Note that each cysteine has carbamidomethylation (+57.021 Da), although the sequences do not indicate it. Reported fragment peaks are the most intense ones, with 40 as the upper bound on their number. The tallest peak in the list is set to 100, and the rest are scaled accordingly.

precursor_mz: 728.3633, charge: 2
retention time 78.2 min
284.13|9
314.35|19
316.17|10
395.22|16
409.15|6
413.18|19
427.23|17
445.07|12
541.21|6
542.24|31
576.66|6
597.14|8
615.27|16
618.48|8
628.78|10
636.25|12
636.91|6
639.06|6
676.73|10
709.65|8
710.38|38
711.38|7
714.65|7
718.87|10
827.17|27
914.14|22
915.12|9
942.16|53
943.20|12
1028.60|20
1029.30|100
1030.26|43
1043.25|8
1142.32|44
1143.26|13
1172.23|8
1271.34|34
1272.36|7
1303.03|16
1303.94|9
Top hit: LAEISDVWEEMK(+6.02)
Conf.: very high, 99%
Molecular formula: C58[13C]6H100N14O22S
Matched intensity: 66%
Bonds covered: 8 of 11
Protein match: Spectrin beta chain, non-erythrocytic 1 (Sptbn1, Q62261)
Species: Mus musculus
What each peak is:
y2 284.13
b4-H2O 409.15
y3 413.18
b4 427.23
y4 542.24
y10++ 636.25
y6 827.17
b8 914.14
b8 isotope 915.12
y7 942.16
y7 isotope 943.20
y8 1029.30
y8 isotope 1030.26
b9 1043.25
y9 1142.32
y9 isotope 1143.26
b10 1172.23
y10 1271.34
y10 isotope 1272.36

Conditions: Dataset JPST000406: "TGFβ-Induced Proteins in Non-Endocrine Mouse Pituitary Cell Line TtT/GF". The biological source of the sample is Mus musculus. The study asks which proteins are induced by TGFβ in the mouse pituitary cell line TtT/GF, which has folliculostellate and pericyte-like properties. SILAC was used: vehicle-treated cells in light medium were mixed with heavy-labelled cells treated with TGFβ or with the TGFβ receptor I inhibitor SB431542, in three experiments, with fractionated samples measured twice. Experimental condition: strain: TtT/GF; material: cultured cells; silac mix: vehicle (light) and SB431542 TGFβ receptor I inhibitor (heavy); fraction: fraction 1. Protease: trypsin. Acquisition instrument: LTQ Orbitrap. The fragment scans are low resolution (about ±0.5 m/z).